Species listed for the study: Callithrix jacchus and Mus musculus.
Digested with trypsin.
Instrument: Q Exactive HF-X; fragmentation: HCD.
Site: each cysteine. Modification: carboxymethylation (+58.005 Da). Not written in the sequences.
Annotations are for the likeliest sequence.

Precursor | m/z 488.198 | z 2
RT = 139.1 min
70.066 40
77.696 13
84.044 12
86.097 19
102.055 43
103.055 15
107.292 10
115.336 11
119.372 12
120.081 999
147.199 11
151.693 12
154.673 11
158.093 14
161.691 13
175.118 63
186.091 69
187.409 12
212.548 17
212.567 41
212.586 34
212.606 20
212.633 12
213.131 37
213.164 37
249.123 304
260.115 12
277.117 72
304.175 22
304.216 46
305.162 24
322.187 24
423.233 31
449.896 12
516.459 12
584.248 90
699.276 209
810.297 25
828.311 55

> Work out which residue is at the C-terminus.
The residue is arginine (R).

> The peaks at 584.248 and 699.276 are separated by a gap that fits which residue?
The interval measures 115.028 and matches aspartate (D), residue mass 115.027.

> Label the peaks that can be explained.
y(1) +R at 175.118, y(2) +F at 322.187, y(3) +T at 423.233, y(4) +C at 584.248, y(5) +D at 699.276, y(6) +E at 828.311, b(2) +FE at 277.117, y(1)-NH3 at 158.093, y(2)-H2O at 304.175, y(2)-NH3 at 305.162, a(2) at 249.123, Imm-E-H2O at 84.044, Imm-E at 102.055, Imm-F at 120.081

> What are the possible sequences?
FEDCTFR
How sure: confident
Not ruled out: none